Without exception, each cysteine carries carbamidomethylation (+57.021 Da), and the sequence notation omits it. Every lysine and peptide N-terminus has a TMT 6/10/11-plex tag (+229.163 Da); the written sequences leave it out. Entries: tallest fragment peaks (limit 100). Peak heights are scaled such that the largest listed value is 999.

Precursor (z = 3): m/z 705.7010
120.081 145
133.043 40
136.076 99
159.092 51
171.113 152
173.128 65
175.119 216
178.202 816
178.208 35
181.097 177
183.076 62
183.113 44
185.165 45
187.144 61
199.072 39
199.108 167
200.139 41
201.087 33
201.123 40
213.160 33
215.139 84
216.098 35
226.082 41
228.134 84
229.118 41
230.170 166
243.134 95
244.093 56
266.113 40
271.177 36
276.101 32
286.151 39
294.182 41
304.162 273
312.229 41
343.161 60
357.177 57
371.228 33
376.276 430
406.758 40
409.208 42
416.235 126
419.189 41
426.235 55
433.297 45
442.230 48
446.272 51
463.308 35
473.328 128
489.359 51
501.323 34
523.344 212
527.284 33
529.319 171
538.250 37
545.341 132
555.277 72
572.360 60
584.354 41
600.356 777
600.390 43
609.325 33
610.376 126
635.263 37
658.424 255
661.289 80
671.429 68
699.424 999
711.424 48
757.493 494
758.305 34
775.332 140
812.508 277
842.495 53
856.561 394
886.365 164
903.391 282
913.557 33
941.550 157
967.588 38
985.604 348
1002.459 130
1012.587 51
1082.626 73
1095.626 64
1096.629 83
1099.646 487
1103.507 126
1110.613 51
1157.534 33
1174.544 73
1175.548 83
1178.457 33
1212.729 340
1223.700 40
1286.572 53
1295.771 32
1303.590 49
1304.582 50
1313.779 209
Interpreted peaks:
175.119: y1
304.162: y2
419.189: y3
661.289: y5
775.332: y6
903.391: y7
1002.459: y8
1103.507: y9
1174.544: y10
1303.590: y11
416.235: b2
529.319: b3
600.356: b4
699.424: b5
812.508: b6
941.550: b7
1012.587: b8
286.151: y2-H2O
758.305: y6-NH3
886.365: y7-NH3
1095.626: b9-H2O
501.323: a3
572.360: a4
671.429: a5
913.557: a7
230.170: cleaved tag
1096.629: b9-H2O 13C
1175.548: y10 13C
1304.582: y11 13C
Candidates, best first:
1. GEIAVLEATVQNNQDER, 99%
Calculated mass: 2114.0807 Da
Mass error: +0.2 ppm
Bond coverage: 14 of 16
Protein's organism: Mus musculus
Measured neutral mass: 2114.081 Da
Residues the ladder does not order: G1-E2, N13-Q14

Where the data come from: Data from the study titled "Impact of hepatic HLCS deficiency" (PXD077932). Sample organism: Mus musculus. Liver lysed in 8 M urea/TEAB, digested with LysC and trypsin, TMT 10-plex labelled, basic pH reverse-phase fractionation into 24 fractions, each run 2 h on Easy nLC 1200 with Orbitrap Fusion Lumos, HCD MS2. Sample conditions: run type: fraction series; material: liver; genotype: Hlcs floxed; time: 24 h fasted; tmt mix: eGFP-injected control and iCre-injected Hlcs liver knockout; fraction: 19. Peptides were generated by digestion with trypsin. Fragmentation: HCD; instrument: Orbitrap Fusion Lumos.